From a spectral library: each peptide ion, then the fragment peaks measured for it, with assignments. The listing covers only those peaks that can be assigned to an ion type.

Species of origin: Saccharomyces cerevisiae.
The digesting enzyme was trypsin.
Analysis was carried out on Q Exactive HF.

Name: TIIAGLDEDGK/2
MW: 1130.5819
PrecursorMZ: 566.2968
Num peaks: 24
84.081 86 immonium K-NH3
86.097 544 immonium L/I
129.102 148 y1-H2O+
143.118 94 internal GL-CO
147.113 63 y1+
171.113 42 internal GL
187.144 999 a2+
197.128 34 b2-H2O+
201.123 62 internal LD-CO
204.134 176 y2+
215.139 333 b2+
229.118 42 internal LD
242.149 69 internal IAG
245.077 55 internal DE
286.139 52 internal GLD
319.161 121 y3+
357.177 48 internal AGLD
360.104 38 internal DED
430.192 69 y4-H2O+
448.204 70 y4+
563.230 84 y5+
733.335 98 y7+
804.372 108 y8+
917.457 36 y9+
Confidence in the match: confident

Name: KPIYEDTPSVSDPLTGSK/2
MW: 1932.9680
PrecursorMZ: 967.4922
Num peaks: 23
136.076 147 immonium Y
147.113 123 y1+
183.149 377 internal PI-CO
211.144 242 internal PI
217.081 68 internal DT
226.155 136 b2+
234.145 80 y2+
291.166 265 y3+
312.192 76 internal PLT
321.228 281 b3-H2O+
339.238 93 b3+
374.205 136 y4-H2O+
392.214 348 y4+
486.218 93 internal PSVSD
502.301 105 b4+
584.337 66 y6-H2O+
602.350 999 y6+
631.343 82 b5+
717.380 69 y7+
746.369 86 b6+
847.420 128 b7+
1087.563 129 y11+
1332.635 83 b12+
Confidence in the match: confident